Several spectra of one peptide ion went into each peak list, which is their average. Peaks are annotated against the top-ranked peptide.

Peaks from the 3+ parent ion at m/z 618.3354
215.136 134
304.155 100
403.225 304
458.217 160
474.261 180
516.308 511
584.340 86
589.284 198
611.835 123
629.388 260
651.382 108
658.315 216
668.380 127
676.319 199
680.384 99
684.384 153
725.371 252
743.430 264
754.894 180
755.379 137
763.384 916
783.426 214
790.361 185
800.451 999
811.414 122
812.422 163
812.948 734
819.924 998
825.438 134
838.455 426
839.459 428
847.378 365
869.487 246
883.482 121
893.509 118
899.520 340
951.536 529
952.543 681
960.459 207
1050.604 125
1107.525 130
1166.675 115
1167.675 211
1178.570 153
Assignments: 304.155 y2 +ER | 403.225 y3 +V | 474.261 y4 +A | 589.284 y5 +D | 676.319 y6 +S | 790.361 y7 +N | 847.378 y8 +G | 960.459 y9 +L | 1107.525 y10 +F | 1178.570 y11 +A | 658.315 y12 2+ +H | 763.384 y14 2+ +PL | 819.924 y15 2+ +L | 215.136 b2 +TL | 893.509 b8 | 811.414 y15-NH3 2+
Rank 1: TLLPLHAFLGNSDAVER (near certain)
PTMs: none | Molecular formula: C83H133N23O25 | Share of listed intensity explained: 36% | Backbone bonds with an ion: 13 of 16

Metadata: Source species: Zea mays. MS2 fragmentation method: CID.